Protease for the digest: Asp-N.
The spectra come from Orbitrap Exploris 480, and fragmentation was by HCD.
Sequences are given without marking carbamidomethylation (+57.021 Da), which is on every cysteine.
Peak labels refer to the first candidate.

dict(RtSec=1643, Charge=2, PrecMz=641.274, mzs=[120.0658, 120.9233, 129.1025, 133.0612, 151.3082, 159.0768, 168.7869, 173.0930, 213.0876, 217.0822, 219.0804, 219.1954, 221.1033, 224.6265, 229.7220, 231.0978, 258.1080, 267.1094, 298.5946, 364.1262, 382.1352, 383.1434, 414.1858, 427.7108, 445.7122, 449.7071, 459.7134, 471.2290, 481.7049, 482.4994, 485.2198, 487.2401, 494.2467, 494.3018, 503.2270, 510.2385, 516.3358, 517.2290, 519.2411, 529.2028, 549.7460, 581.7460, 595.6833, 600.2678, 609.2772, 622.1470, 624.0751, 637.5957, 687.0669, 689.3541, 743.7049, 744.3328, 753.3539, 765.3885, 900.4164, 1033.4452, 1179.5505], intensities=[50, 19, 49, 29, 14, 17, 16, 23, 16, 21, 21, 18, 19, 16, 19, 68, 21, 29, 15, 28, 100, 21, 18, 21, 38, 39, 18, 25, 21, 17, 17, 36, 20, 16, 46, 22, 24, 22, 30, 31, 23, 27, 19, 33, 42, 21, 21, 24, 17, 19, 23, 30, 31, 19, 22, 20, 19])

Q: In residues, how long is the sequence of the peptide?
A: Residues: 11.

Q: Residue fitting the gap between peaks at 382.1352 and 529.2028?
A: gap=147.0676; residue=phenylalanine (F); residue mass=147.0684

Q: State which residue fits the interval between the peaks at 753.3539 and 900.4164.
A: A difference of 147.0625 is observed; it matches phenylalanine (F), residue mass 147.0684.

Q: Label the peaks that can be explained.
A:
b3: 382.1352
y2-H2O: 231.0978
y1: 120.0658
p-CH4SO²⁺: 609.2772
y9-CH4SO²⁺: 487.2401
y7: 753.3539
b4: 529.2028
y9²⁺: 519.2411
b6: 744.3328
b3-H2O: 364.1262
b10²⁺: 581.7460
b9²⁺: 517.2290
y8: 900.4164
y9-H2O²⁺: 510.2385
a2: 217.0822
b8²⁺: 481.7049
b9: 1033.4452

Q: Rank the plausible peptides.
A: DEHFSKM[+15.9949]AAET (confidence 0.99)

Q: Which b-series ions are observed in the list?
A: b3, b4, b6, b8, b9 and b10.

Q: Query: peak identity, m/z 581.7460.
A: m/z 581.7460 is b10²⁺: the first 10 residues (DEHFSKMAAE), charge 2+.

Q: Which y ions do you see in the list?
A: y1, y7, y8 and y9.